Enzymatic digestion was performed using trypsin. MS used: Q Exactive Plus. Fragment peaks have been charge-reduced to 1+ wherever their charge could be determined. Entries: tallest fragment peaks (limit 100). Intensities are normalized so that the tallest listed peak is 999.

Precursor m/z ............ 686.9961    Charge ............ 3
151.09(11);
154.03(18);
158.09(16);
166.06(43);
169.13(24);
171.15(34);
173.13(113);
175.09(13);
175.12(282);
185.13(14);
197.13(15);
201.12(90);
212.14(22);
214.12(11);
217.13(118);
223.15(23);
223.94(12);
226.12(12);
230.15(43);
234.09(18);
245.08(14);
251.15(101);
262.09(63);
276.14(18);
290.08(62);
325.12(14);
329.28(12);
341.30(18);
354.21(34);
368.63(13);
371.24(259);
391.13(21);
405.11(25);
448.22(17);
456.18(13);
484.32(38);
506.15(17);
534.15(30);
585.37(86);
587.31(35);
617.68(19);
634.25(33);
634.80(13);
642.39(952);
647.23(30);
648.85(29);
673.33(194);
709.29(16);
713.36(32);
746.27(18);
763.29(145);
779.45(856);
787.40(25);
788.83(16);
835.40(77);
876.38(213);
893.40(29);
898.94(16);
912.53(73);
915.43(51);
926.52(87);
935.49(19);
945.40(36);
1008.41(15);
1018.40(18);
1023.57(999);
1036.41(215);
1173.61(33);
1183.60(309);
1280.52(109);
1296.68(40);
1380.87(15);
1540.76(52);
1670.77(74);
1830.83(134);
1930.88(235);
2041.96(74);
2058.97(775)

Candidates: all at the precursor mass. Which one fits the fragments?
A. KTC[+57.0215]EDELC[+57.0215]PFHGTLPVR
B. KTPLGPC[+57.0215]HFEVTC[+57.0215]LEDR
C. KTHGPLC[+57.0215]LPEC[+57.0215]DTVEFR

A, peptide KTC[+57.0215]EDELC[+57.0215]PFHGTLPVR. Matched b and y ions by option: 24 for A, 4 for B and 5 for C.

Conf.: very high
Matched peaks: y1-NH3 at 158.09; int PV-CO at 169.13; y1 at 175.12; int PV at 197.13; b2-H2O at 212.14; b2 at 230.15; int TC[+57.0215]-CO at 234.09; int ED at 245.08; int TC[+57.0215] at 262.09; int C[+57.0215]E at 290.08; y3-NH3 at 354.21; y3 at 371.24; int TC[+57.0215]E at 391.13; int C[+57.0215]ED at 405.11; y4 at 484.32; int TC[+57.0215]ED at 506.15; int C[+57.0215]EDE at 534.15; y5 at 585.37; b5 at 634.25; y6 at 642.39; y11 2+ at 648.85; b11 2+ at 709.29; y12 2+ at 713.36; b6-NH3 at 746.27; b6 at 763.29; y7 at 779.45; y14 2+ at 835.40; b7 at 876.38; b15 2+ at 893.40; y15 2+ at 915.43; y8 at 926.52; a8 at 1008.41; b8-H2O at 1018.40; y9 at 1023.57; b8 at 1036.41; y10 at 1183.60; b10 at 1280.52; y11 at 1296.68; y13 at 1540.76; y16 at 1930.88; precursor at 2058.97